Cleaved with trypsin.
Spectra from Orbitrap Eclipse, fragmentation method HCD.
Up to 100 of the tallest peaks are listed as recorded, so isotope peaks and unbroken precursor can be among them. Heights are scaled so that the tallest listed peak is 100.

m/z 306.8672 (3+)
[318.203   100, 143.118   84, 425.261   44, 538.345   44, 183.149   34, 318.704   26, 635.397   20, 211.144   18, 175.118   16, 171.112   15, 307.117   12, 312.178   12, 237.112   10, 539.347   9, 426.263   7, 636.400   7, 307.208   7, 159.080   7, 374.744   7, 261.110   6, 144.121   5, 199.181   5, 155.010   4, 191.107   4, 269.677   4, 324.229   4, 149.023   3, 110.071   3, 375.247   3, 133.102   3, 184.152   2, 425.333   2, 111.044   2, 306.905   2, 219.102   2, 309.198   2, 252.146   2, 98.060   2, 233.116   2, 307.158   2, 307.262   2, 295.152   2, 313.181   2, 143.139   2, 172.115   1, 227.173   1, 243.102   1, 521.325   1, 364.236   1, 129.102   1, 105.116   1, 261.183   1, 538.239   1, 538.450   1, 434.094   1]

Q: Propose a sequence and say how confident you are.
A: GLLPLLHR
Match confidence: 99%

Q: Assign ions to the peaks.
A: 318.20 (y5++) | 143.12 (a2) | 425.26 (y3) | 538.35 (y4) | 183.15 (int. LP-CO) | 318.70 (y5++ 13C) | 635.40 (y5) | 211.14 (int. LP) | 175.12 (y1) | 171.11 (b2) | 312.18 (y2) | 539.35 (y4 13C) | 426.26 (y3 13C) | 636.40 (y5 13C) | 374.74 (y6++) | 144.12 (a2 13C) | 199.18 (int. LL-CO) | 269.68 (y4++) | 324.23 (int. LLP) | 110.07 (imm(H)) | 375.25 (y6++ 13C) | 184.15 (int. LP-CO 13C) | 295.15 (y2-NH3) | 313.18 (y2 13C) | 172.12 (b2 13C) | 227.17 (int. LL) | 364.24 (int. LLH)

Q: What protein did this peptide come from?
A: Protein farnesyltransferase subunit beta (Churc1, A0A8C2LPS1), residues 340 to 347; it is shared, with other genes numbering 1.

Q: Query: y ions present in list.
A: y1, y2, y3, y4, y5 and y6.